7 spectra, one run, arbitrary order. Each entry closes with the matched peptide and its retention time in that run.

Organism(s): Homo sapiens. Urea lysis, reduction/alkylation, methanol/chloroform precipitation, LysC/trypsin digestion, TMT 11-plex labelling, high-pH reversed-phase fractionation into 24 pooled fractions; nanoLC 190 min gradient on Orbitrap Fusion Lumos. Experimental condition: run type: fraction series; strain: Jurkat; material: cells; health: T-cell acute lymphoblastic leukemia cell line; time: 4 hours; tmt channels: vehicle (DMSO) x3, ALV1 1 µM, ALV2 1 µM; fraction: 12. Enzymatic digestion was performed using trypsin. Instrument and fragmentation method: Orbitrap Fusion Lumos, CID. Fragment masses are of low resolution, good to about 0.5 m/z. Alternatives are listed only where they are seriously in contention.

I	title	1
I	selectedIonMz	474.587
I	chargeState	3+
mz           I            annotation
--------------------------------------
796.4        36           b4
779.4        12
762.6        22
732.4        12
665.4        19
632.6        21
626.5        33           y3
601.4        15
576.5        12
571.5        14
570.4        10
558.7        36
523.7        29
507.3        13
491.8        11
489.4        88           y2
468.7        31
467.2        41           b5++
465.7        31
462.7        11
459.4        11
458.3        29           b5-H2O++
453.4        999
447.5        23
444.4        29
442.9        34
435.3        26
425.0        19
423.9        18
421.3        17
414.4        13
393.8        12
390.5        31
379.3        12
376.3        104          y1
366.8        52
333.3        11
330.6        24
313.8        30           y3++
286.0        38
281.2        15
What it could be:
* (+229.16)-M(+15.99)C(+57.02)QMHLK(+229.16) (probable)
Retention time: 29.6 min

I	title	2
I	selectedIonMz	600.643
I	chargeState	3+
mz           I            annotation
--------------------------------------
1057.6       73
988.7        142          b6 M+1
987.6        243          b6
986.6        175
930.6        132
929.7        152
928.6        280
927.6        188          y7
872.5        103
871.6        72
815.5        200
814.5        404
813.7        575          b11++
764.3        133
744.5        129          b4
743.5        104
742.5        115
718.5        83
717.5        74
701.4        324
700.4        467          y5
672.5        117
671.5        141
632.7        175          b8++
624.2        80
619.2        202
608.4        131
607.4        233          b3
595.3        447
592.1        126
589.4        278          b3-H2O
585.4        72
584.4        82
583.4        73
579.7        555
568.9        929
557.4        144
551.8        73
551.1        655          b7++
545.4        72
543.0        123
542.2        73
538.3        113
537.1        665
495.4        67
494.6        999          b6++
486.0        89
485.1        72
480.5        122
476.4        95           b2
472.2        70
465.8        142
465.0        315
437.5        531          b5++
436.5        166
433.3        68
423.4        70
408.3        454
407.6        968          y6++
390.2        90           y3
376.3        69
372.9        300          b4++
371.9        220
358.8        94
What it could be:
* (+229.16)-VFMHENLYFTNR (secure)
Retention time: 109.2 min

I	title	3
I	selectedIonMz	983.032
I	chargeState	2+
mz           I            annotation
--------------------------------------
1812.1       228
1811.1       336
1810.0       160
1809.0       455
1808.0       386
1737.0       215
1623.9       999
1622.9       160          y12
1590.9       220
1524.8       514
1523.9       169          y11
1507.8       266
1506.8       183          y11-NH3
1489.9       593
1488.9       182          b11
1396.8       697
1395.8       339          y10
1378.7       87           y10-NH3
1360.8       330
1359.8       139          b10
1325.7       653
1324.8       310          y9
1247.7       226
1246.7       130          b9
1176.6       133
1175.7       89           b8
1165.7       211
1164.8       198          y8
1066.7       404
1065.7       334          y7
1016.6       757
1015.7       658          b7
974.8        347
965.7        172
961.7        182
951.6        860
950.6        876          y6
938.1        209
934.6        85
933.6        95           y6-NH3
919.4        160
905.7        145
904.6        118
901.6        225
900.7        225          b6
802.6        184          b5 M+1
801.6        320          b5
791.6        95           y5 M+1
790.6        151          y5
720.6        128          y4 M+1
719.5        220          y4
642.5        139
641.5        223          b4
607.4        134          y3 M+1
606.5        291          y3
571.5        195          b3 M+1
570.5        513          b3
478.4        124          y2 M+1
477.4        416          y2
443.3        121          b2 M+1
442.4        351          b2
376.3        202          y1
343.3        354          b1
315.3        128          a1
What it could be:
* (+229.16)-IVQAC(+57.02)VDC(+57.02)ALETK(+229.16) (secure)
Retention time: 127.9 min

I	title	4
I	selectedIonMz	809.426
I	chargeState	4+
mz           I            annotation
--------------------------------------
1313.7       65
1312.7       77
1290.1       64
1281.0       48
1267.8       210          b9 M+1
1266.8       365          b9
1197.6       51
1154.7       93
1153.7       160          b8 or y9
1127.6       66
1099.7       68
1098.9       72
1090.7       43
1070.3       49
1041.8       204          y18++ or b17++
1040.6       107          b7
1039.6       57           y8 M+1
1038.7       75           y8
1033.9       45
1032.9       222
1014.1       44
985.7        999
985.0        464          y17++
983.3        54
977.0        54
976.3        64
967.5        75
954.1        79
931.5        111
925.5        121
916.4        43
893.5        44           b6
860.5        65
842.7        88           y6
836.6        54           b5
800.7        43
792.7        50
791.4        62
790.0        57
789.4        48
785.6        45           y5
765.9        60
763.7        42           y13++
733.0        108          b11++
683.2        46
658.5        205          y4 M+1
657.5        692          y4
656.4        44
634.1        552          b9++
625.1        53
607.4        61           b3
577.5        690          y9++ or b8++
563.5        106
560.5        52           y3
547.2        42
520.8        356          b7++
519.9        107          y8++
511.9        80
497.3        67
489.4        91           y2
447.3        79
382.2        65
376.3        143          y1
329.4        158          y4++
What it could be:
* (+229.16)-TEFTQGM(+15.99)ILPTMNGESVDPVGQPALK(+229.16) (secure)
Retention time: 187.2 min

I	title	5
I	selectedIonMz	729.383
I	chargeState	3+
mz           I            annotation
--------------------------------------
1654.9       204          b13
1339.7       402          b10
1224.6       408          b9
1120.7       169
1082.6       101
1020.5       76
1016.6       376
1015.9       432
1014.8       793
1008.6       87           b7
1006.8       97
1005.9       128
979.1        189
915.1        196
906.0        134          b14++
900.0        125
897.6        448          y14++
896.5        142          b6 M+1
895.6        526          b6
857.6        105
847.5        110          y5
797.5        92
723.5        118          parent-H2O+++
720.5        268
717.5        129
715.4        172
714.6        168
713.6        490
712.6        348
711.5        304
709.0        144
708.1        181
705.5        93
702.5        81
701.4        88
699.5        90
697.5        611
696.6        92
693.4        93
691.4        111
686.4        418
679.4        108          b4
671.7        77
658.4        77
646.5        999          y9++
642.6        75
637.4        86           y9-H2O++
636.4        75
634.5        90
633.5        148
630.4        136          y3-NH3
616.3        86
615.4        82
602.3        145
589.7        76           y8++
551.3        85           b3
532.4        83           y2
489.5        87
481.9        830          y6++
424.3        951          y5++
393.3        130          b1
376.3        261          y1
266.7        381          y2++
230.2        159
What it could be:
* (+229.16)-YSAQTDITDDSLDRK(+229.16) (secure)
Retention time: 57.9 min

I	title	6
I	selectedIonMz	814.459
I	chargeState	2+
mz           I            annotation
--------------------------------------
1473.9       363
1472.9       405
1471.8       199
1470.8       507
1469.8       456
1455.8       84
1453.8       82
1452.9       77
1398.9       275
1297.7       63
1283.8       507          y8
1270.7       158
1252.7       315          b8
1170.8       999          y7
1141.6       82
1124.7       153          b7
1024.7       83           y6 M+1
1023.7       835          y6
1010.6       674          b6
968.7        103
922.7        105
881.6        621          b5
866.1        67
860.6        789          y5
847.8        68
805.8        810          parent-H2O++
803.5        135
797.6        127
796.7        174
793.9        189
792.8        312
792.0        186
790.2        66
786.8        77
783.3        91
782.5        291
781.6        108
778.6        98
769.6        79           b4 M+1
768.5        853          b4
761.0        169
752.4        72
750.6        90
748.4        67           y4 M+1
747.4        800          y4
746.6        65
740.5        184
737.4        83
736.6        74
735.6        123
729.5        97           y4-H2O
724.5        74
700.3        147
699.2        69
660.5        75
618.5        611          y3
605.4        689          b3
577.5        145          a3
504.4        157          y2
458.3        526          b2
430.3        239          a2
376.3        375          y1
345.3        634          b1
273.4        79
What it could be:
* (+229.16)-DIFYIENQK(+229.16) (secure)
Retention time: 120.2 min

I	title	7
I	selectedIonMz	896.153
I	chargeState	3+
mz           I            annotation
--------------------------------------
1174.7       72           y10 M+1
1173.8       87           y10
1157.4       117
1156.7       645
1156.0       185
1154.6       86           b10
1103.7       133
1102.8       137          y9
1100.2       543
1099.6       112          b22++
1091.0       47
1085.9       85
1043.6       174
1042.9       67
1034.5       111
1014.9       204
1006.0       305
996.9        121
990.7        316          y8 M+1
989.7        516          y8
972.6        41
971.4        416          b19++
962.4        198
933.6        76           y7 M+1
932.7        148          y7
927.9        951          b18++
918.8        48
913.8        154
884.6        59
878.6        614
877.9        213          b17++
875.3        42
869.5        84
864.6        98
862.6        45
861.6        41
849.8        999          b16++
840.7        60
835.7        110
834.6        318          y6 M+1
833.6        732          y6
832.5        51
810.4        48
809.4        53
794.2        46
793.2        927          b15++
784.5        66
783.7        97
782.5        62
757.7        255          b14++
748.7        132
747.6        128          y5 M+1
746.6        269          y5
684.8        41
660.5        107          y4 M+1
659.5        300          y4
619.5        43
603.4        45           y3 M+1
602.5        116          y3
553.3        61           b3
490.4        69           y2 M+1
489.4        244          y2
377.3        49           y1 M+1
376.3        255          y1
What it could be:
* (+229.16)-AHDSAGEGSLGSSQALGVSSGLLK(+229.16) (secure)
Retention time: 109.5 min